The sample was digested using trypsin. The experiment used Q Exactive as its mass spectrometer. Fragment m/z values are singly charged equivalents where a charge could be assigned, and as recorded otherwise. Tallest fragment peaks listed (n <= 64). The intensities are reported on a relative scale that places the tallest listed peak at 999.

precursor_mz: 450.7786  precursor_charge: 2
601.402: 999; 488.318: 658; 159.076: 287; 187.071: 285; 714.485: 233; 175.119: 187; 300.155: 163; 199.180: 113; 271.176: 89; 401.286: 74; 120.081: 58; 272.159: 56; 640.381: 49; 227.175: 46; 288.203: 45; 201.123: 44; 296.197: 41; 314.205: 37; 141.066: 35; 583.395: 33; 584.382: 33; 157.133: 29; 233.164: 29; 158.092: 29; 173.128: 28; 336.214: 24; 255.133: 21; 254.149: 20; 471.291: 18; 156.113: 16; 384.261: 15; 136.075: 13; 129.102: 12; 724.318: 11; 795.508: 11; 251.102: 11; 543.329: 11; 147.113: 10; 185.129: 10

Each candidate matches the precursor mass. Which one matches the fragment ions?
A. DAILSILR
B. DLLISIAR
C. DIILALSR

DAILSILR, choice A. The matched b and y ions number 8 for A, 1 for B and 1 for C.

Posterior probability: 0.99
Marked peaks:
601.40,y_5
488.32,y_4
159.08,a_2
187.07,b_2
714.49,y_6
175.12,y_1
300.16,b_3
199.18,internal IL-CO
271.18,y_2-NH3
401.29,y_3
272.16,a_3
227.18,internal IL
288.20,y_2
201.12,internal LS
296.20,internal ILS-H2O
314.21,internal ILS
583.40,y_5-H2O
157.13,internal AI-CO
158.09,y_1-NH3
173.13,internal LS-CO
471.29,y_4-NH3
384.26,y_3-NH3
185.13,internal AI